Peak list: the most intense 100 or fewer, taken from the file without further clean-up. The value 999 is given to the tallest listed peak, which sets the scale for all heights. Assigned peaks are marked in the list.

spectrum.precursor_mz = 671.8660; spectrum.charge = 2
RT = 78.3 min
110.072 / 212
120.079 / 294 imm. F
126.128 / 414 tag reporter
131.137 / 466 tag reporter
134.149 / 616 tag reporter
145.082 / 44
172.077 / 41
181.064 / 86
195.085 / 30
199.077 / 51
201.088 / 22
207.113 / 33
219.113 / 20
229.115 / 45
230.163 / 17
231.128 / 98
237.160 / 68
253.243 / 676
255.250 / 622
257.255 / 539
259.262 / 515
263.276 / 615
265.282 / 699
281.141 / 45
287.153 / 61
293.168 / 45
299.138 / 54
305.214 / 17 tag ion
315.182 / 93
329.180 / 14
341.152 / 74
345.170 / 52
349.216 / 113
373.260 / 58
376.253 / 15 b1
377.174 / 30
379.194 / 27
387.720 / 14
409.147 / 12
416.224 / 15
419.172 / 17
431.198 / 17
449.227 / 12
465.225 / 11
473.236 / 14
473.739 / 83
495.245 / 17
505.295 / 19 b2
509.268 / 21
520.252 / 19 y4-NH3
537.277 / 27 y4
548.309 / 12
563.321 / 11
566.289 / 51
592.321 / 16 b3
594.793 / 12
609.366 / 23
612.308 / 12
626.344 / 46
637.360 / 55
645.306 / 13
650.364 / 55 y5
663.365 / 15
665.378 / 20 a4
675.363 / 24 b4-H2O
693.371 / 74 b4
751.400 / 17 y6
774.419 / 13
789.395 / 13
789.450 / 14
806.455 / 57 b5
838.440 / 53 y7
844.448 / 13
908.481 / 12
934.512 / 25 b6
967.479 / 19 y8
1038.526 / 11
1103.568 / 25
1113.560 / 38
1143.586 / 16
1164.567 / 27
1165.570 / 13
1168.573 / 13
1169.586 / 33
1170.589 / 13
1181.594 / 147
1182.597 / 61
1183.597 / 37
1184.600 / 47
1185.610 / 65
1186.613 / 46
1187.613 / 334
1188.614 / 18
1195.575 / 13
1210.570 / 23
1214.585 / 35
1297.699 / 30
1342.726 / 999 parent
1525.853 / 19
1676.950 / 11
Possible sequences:
- (tmtpro)-AESTLQSFR [probable]
Monoisotopic mass: 1341.7213 Da | Protein match: Vimentin (VIM, P48670) | Protein positions: 181-189 | Precursor neutral mass: 1341.717 Da | Order taken from the database: S7-R9

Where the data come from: Sample: Cricetulus griseus. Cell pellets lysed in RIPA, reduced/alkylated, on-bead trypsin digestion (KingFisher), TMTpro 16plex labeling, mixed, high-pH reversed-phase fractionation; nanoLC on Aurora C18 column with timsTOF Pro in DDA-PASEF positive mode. Conditions of this sample: run type: fraction series; strain: CHO-K1 GS; material: cells; extract: tryptic peptides, high pH reversed-phase fraction; fraction: fraction 2. Peptides were produced with trypsin as the protease. Instrument = timsTOF Pro.